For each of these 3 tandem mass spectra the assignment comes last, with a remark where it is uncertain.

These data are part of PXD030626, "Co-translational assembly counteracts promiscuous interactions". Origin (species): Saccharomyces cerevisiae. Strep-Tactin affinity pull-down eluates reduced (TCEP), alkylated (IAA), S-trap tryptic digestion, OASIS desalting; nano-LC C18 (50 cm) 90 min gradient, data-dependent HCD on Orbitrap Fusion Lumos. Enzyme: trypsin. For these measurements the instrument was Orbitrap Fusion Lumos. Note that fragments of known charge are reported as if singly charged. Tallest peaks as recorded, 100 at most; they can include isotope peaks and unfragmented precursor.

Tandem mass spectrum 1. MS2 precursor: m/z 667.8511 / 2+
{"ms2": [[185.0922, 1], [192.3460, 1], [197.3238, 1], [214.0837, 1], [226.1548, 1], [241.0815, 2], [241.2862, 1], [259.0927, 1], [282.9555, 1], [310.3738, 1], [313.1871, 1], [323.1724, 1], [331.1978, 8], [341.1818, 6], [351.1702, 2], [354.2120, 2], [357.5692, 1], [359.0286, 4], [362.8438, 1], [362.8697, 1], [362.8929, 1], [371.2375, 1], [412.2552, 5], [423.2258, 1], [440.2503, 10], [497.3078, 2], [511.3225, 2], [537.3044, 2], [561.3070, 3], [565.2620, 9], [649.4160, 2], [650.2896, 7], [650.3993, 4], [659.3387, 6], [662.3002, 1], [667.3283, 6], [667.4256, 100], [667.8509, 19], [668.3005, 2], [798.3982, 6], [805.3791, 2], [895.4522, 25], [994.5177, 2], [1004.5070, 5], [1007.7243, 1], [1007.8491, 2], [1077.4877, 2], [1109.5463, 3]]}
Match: [Delta:H(2)C(2)]-KADVPPPSADPSK - 0.55
Fragment assignments: y9 895.4522, parent(2+) 667.8509, b4 440.2503, internal PPPSAD 565.2620, y3 331.1978, parent-NH3(2+) 659.3387, b3 341.1818, y8 798.3982, a4 412.2552, b10 1004.5070, y11 1109.5463, y10 994.5177, b5 537.3044, b3-H2O 323.1724, internal PS 185.0922, a3 313.1871, b4-NH3 423.2258, b2 226.1548

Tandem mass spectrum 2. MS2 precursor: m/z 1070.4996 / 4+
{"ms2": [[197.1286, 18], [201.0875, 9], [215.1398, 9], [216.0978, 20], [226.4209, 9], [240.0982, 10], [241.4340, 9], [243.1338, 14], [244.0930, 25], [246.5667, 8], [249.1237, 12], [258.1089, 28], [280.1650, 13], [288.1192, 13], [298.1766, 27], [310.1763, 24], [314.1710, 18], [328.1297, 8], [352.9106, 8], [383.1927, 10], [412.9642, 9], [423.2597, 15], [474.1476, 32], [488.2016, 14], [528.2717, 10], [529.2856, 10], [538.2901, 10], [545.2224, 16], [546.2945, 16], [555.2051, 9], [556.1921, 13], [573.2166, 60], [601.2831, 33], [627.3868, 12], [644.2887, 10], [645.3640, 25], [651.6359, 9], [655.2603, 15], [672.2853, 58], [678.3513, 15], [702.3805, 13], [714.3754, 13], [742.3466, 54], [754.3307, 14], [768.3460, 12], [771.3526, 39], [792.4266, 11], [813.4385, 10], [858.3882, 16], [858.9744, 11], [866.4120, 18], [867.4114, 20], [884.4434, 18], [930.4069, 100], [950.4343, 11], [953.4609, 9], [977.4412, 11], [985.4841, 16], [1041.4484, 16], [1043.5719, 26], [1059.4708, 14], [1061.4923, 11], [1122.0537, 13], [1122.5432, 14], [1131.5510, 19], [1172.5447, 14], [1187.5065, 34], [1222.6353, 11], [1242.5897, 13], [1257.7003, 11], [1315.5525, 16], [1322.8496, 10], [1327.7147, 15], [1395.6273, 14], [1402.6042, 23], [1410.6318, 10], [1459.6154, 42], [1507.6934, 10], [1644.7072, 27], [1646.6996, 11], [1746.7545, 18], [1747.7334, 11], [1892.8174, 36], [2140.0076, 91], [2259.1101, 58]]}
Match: NEDDVVVLTGEAEIEQPVTTFVFTGQGSQEQGMGM[Oxidation]DLYK isolated at M+1 - 0.90; else NEDDVVVLTGEAEIEQ[Deamidated]PVTTFVFTGQGSQEQGMGM[Oxidation]DLYK - 0.05
Deamidation and a 13C precursor both add about 1 Da.
Molecular formula: C184H285N45O68S2 | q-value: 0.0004 | From protein: Fatty acid synthase subunit beta (FAS1, P07149) | Residues: 1644-1682 | Species: Saccharomyces cerevisiae
Fragment assignments, taking the likeliest candidate: y8 930.4069, b20 2140.0076, b5 573.2166, b6 672.2853, y6 742.3466, y13 1459.6154, b7 771.3526, y17 1892.8174, y10 1187.5065, b4 474.1476, internal EQ 258.1089, y15 1644.7072, internal PVT 298.1766, b2 244.0930, internal PVTTFV 645.3640, y2 310.1763, y12 1402.6042, b8-NH3 867.4114, a2 216.0978, internal PV 197.1286, y8-CH4SO 866.4120, b8 884.4434, internal DVV 314.1710, y11 1315.5525, y9-NH3 1041.4484, a5 545.2224, b9 985.4841, internal PVTTF 546.2945, b6-NH3 655.2603, y3 423.2597, y6-CH4SO 678.3513, b7-NH3 754.3307, internal EI 243.1338, y13-CH4SO 1395.6273, b5-NH3 556.1921, internal PVT-H2O 280.1650, b12 1242.5897, internal TGE 288.1192, internal TF 249.1237, internal EQ-H2O 240.0982, y4 538.2901, a6 644.2887, b5-H2O 555.2051, internal EA 201.0875, internal LT 215.1398

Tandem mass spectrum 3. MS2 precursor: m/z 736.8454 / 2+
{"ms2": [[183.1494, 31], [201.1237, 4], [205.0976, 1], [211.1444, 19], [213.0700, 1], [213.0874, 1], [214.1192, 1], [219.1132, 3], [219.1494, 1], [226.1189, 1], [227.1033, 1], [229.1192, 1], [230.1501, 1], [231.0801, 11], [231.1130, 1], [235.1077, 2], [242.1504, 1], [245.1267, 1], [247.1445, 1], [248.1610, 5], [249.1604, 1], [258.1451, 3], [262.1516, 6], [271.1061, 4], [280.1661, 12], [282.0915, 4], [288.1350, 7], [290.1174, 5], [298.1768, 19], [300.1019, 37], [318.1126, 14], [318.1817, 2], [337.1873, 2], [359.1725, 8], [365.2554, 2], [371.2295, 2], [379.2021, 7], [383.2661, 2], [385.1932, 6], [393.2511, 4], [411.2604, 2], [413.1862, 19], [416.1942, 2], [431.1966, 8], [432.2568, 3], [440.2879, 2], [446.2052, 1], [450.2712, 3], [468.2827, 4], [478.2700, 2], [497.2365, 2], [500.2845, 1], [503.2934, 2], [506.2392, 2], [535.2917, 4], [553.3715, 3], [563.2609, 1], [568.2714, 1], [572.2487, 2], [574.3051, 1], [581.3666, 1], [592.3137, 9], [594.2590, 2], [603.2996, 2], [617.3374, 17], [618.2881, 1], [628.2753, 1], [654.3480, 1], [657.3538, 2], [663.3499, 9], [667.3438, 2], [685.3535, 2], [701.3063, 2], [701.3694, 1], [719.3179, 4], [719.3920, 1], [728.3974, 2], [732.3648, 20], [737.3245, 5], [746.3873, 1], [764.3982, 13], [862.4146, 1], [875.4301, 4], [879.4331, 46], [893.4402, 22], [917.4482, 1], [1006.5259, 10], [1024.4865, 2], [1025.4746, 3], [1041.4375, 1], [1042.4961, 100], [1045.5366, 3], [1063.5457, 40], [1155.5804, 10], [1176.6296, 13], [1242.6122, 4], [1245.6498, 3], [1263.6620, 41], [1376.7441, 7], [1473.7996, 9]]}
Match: [Formyl]-MASIYFDNAGISR - 0.80
Fragment assignments: y9 1042.4961, y8 879.4331, b3-H2O 300.1019, y7 732.3648, b4-H2O 413.1862, y6 617.3374, b3 318.1126, b2 231.0801, y10 1155.5804, b4 431.1966, y2 262.1516, a3 290.1174, internal SI 201.1237, y11 1242.6122, internal GIS 258.1451, y4 432.2568, y9-NH3 1025.4746, y5 503.2934, b5 594.2590, y9-H2O 1024.4865, b9 1041.4375, y2-NH3 245.1267, internal AGI 242.1504, y8-NH3 862.4146, b2-H2O 213.0700